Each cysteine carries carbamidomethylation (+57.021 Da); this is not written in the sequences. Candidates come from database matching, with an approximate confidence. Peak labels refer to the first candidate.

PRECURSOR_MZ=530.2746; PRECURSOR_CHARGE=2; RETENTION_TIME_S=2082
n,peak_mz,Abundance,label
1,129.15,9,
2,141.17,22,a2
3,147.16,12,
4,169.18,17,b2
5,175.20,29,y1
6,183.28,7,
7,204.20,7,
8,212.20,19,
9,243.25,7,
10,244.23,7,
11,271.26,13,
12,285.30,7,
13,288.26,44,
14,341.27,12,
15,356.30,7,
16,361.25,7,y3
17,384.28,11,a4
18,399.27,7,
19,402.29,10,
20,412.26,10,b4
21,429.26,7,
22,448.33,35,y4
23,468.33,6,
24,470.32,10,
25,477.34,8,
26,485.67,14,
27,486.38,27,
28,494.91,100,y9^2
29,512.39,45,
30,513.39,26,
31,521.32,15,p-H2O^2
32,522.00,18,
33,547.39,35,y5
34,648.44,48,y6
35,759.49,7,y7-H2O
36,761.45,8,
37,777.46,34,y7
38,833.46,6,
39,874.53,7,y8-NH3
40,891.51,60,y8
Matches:
1. APNETVSSVR: confident, 99%
Molecular formula: C43H74N14O17 | Calculated monoisotopic mass: 1058.5356 Da | Share of listed intensity explained: 56% | Bond coverage: 8 of 9 | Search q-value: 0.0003 | Observed mass: 1058.535 Da | Residues the ladder does not order: S8-V9

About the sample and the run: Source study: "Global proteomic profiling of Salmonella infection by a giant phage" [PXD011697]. Recorded for this sample: organism: Salmonella enterica serovar Typhimurium; material: cells; medium: M9CA medium with glucose. The proteins were cleaved with trypsin. Run on Orbitrap Fusion Lumos. MS2 resolution: low (0.5 m/z tolerance).